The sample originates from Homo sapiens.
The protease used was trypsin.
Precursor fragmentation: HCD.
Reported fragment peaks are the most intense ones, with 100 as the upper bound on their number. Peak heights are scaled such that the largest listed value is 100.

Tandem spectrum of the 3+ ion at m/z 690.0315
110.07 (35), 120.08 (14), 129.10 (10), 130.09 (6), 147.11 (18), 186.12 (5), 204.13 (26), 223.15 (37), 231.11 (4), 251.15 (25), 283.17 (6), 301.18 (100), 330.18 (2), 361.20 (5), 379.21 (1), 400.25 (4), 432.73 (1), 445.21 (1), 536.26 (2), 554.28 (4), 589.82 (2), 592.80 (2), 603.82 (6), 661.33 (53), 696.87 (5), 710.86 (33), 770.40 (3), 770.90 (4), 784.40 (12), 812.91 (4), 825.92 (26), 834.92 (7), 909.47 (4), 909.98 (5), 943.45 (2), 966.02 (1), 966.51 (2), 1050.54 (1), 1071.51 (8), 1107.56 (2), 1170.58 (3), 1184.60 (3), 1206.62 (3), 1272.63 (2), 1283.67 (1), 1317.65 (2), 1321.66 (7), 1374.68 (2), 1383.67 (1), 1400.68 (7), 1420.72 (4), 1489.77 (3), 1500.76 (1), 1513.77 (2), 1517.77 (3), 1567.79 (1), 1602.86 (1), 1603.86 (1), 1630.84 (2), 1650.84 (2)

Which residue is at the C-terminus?
Lysine (K)

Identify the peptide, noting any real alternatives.
HIQTLRDWGVDVFTVPGK [0.99]

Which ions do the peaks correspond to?
y1 at 147.11 | y2 at 204.13 | y3 at 301.18 | y4 at 400.25 | y16^2 at 909.47 | y17^2 at 966.02 | b2 at 251.15 | b3 at 379.21 | b7^2 at 432.73 | b8 at 1050.54 | b9 at 1107.56 | b9^2 at 554.28 | b10 at 1206.62 | b10^2 at 603.82 | b11 at 1321.66 | b11^2 at 661.33 | b12 at 1420.72 | b12^2 at 710.86 | b13 at 1567.79 | b13^2 at 784.40 | b14^2 at 834.92 | y1-H2O at 129.10 | y1-NH3 at 130.09 | y2-H2O at 186.12 | y3-H2O at 283.17 | b3-H2O at 361.20 | b14-H2O^2 at 825.92 | a2 at 223.15 | imm(H) at 110.07 | imm(F) at 120.08 | y16^2 M+1 at 909.98 | y17^2 M+1 at 966.51

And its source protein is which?
Bifunctional ligase/repressor BirA (birA, P06709, Escherichia coli), residues 39 to 56.

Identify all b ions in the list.
b2, b3, b7, b8, b9, b10, b11, b12, b13 and b14.

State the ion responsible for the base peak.
The ion y3 accounts for m/z 301.18: the last 3 residues (PGK), charge 1+.